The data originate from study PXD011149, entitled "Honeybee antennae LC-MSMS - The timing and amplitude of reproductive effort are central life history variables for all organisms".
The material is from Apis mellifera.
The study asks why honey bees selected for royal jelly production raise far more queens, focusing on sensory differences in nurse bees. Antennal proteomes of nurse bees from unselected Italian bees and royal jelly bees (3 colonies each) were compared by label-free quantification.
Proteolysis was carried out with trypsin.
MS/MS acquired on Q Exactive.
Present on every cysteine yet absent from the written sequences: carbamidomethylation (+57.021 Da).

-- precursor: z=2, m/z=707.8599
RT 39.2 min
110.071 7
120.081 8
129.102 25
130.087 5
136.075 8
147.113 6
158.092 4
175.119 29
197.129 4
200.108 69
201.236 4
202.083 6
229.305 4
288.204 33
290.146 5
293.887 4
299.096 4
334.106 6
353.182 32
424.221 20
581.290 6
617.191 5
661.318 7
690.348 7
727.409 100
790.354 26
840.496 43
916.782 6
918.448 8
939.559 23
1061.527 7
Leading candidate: NSNCVLPINDIR
Estimated confidence: very strong
Runners-up: none close
Modifications: only the fixed ones
Matched intensity: 46%
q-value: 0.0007
Protein's organism: Apis mellifera
Measured neutral mass: 1413.705 Da
Order not fixed by the main ion series: N1-S2, N3-C4, P7-D10
Identified fragments: y1 = 175.119, y2 = 288.204, y6 = 727.409, y7 = 840.496, y8 = 939.559, b2 = 202.083, y1-NH3 = 158.092, b3-NH3 = 299.096